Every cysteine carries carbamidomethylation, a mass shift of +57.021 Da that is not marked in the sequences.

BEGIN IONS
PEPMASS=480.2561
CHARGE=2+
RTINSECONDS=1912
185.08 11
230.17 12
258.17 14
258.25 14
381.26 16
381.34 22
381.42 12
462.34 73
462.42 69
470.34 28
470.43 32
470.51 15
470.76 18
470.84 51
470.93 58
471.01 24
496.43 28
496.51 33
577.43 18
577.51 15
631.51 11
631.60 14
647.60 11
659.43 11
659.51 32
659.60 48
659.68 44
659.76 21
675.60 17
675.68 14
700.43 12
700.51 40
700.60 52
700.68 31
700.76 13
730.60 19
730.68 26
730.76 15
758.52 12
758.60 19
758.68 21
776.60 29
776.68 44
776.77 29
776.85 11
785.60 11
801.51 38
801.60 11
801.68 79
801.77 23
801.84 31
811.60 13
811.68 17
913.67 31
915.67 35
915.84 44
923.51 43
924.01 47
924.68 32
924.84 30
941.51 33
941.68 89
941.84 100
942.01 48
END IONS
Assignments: {"230.17": "b3", "496.51": "y4", "659.60": "y5", "730.68": "y6", "785.60": "b8", "801.68": "y7"}
Possible identities:
1) SAAAYAIHR	high
Elemental formula: C42H66N14O12; Calculated mass: 958.4985 Da; Precursor mass error: -0.9 ppm; Share of listed intensity explained: 11%; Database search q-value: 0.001; From protein: Asparagine--tRNA ligase (asnS, Q6MUF2); Residues: 134-142; Precursor neutral mass: 958.498 Da

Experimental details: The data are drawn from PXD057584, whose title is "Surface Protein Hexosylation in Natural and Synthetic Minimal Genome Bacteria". Organisms in this study: Mycoplasmoides genitalium G37 and Mycoplasma mycoides subsp. capri str. GM12. Sample details: strain: JCVI-Syn3A; material: membrane-enriched cell fraction; genotype: synthetic minimal genome; medium: SP4 medium with 3 mg/mL maltose; time: stationary phase; extract: trypsin/Lys-C digest, C18 cleanup. Digest: trypsin. The instrument in this experiment was LTQ Orbitrap Velos Pro. Fragment m/z values are accurate only to about 0.5.